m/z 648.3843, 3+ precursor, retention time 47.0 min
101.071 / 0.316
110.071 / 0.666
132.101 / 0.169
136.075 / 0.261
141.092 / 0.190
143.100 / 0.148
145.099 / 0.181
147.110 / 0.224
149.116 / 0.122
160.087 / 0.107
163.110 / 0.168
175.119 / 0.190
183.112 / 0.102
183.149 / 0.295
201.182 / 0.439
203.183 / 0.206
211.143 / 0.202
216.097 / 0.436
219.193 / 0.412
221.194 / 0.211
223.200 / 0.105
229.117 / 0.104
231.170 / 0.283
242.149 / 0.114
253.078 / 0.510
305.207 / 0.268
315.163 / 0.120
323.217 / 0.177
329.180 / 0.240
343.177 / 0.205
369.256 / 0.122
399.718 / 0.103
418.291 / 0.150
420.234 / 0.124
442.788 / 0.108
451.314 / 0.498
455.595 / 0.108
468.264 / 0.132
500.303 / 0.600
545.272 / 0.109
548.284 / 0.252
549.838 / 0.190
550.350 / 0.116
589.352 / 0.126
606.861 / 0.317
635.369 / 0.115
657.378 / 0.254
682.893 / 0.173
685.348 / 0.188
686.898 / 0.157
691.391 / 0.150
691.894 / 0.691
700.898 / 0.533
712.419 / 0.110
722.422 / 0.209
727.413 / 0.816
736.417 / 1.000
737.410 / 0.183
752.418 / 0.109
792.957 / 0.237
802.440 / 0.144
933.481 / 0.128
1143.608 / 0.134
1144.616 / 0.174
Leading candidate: [iTRAQ8plex]-K[iTRAQ8plex]FDVNTSAIQVL
Match confidence: very high, 99%
Elemental formula: C74[13C]14H147N21[15N]2O25
Theoretical neutral mass: 1942.1349 Da
Bonds covered: 11 of 11
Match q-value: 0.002
Precursor neutral mass: 1942.131 Da
Termini: one end was not made by the enzyme
What each peak is: b8^2 (736.417) | b8-H2O^2 (727.413) | b7-H2O^2 (691.894) | b3^2 (500.303) | b7^2 (700.898) | b5^2 (606.861) | immonium Q (101.071) | y2 (231.170) | b6^2 (657.378) | b9^2 (792.957) | b4^2 (549.838) | y1 (132.101) | b1^2 (369.256) | int(VNT) (315.163) | b2^2 (442.788)

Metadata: Species sampled: Penaeus vannamei. Sample details: material: hepatopancreas; treatment: white spot syndrome virus infection; time: 12 h post infection. Digestion of the proteins employed trypsin. Data acquired on Q Exactive HF.